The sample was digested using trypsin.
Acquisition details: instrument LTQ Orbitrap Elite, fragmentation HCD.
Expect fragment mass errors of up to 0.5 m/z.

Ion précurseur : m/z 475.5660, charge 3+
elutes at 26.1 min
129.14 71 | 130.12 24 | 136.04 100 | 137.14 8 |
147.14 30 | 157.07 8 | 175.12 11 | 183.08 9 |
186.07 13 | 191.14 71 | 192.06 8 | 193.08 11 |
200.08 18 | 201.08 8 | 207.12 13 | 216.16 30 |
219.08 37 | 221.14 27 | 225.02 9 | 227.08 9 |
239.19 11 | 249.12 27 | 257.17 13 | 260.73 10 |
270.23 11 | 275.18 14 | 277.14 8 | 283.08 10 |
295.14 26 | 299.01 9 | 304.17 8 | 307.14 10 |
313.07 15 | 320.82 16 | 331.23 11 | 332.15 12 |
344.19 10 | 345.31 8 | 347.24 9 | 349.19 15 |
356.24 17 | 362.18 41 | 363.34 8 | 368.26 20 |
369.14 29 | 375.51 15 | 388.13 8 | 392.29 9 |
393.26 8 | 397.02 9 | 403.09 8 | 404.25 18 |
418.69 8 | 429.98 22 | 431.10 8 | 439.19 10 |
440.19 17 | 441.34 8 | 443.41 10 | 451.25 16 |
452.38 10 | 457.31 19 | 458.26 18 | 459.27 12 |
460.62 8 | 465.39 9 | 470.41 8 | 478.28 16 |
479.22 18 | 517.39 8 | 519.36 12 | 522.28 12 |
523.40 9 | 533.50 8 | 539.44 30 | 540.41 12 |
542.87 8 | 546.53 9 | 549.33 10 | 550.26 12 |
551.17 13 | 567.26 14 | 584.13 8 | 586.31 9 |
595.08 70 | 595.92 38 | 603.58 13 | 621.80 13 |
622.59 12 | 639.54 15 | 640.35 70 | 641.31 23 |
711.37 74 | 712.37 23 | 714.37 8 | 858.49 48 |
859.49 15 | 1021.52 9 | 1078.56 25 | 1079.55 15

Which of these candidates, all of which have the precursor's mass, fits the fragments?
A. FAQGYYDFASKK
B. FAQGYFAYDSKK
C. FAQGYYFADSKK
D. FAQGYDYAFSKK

Candidate B. Ion types: b and y; matched: 14 for A, 20 for B, 15 for C and 14 for D.

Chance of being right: 99%
Peak labels:
- 129.14: y1-H2O
- 136.04: imm Y
- 147.14: y1
- 191.14: a2
- 219.08: b2
- 257.17: y2-H2O
- 275.18: y2
- 347.24: b3 or y6-H2O^2+
- 356.24: y6^2+
- 362.18: y3
- 363.34: y3 M+1
- 404.25: b4
- 429.98: y7^2+
- 550.26: b5-NH3
- 567.26: b5
- 639.54: y11^2+
- 640.35: y5
- 641.31: y5 M+1
- 711.37: y6
- 712.37: y6 M+1
- 714.37: b6
- 858.49: y7
- 859.49: y7 M+1
- 1021.52: y8
- 1078.56: y9
- 1079.55: y9 M+1